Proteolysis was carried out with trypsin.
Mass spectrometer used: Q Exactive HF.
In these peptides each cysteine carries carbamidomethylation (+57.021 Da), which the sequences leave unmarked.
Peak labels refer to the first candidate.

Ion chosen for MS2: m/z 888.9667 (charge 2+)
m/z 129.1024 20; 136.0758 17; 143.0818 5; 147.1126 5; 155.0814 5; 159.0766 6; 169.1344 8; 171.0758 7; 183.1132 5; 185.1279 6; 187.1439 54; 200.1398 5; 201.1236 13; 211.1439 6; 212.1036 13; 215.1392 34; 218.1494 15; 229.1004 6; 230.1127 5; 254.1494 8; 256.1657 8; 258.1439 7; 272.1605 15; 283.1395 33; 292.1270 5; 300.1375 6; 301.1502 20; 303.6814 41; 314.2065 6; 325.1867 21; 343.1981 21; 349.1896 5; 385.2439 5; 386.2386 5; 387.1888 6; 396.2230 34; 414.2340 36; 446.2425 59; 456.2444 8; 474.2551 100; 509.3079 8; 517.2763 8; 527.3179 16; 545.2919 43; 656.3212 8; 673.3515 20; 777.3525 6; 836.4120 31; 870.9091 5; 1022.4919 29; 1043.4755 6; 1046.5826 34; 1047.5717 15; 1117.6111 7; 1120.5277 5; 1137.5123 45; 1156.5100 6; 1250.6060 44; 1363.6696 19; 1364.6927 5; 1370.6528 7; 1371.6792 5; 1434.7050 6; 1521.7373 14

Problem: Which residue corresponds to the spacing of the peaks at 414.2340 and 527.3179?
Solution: The difference is 113.0839, which corresponds to leucine or isoleucine (L/I), residue mass 113.0841.

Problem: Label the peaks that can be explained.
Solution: {"y1-H2O": 129.1024, "imm(Y)": 136.0758, "b2": 143.0818, "y1": 147.1126, "int. SA": 159.0766, "int. IS-H2O": 183.1132, "int. AI": 185.1279, "int. IS": 201.1236, "int. AIS-H2O": 254.1494, "b3": 256.1657, "y2-H2O": 258.1439, "int. AIS": 272.1605, "int. YQ": 292.1270, "b4-H2O": 325.1867, "b4": 343.1981, "int. ISAI": 385.2439, "a5": 386.2386, "b5-H2O": 396.2230, "b5": 414.2340, "y4-H2O": 456.2444, "y4": 474.2551, "b6-H2O": 509.3079, "b6": 527.3179, "y5": 545.2919, "y6-NH3": 656.3212, "y6": 673.3515, "y7": 836.4120, "y8": 1022.4919, "y9": 1137.5123, "y10": 1250.6060, "y11": 1363.6696, "y13": 1521.7373}

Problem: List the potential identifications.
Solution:
1. AAISAILDWYQAPTEK	90%

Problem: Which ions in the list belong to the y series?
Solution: y1, y4, y5, y6, y7, y8, y9, y10, y11 and y13.

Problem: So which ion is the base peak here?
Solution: m/z 474.2551, ion y4, the last 4 residues (PTEK), charge 1+.

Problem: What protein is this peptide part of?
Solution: Alpha/beta hydrolase (IGS65_004360, A0AAX1K5T6), residues 211 to 226.